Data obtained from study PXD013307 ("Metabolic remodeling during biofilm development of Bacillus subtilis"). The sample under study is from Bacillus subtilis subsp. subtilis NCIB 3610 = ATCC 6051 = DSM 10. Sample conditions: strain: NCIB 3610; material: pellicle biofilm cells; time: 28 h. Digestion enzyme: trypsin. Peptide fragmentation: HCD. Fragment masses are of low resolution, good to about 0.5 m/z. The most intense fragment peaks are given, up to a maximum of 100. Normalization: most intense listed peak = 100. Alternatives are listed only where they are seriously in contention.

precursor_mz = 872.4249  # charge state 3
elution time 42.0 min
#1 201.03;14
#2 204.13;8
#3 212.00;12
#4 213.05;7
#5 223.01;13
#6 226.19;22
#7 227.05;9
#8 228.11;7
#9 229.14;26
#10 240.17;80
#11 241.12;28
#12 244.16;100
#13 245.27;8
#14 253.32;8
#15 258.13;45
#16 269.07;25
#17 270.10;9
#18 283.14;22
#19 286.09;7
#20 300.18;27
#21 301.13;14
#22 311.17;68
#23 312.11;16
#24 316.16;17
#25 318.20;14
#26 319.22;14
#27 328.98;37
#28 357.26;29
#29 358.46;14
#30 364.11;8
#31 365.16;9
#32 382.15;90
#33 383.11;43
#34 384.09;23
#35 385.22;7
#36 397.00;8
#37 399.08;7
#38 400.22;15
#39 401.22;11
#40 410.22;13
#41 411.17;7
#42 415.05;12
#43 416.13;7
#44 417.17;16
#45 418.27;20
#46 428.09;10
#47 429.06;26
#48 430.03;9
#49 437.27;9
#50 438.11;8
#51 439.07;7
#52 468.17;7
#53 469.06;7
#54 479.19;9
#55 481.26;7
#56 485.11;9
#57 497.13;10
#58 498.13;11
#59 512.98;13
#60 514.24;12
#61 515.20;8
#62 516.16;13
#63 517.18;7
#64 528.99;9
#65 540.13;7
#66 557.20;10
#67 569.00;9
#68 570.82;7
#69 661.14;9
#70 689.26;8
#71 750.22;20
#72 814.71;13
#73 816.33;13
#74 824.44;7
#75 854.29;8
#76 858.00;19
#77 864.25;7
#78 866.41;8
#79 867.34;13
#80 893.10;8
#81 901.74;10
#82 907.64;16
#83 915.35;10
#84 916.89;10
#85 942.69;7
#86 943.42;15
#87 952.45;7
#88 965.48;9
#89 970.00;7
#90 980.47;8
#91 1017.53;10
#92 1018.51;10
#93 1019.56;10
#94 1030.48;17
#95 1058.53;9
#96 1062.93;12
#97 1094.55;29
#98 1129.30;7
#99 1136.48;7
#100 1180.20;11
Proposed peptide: EQAVSYWDHYLSGHEQQTVLPK (prob. 99%)
PTMs: none
Calculated monoisotopic mass: 2614.2452 Da
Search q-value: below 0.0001
Protein match: Plipastatin synthase subunit D (ppsD, P94459)
Protein positions: 194-215
Taxon: Bacillus subtilis
Order not shown by the fragments: E1-Q2, S5-W7, D8-S12, G13-H14, E15-Q17, T18-V19, P21-K22
Identified fragments:
m/z 226.19: y2-H2O
m/z 240.17: b2-H2O
m/z 244.16: y2
m/z 258.13: b2
m/z 311.17: b3-H2O
m/z 328.98: b3
m/z 357.26: y3
m/z 410.22: b4-H2O
m/z 428.09: b4
m/z 557.20: y5
m/z 569.00: y10^2+
m/z 864.25: b7
m/z 942.69: y8
m/z 1094.55: y18^2+
m/z 1136.48: y10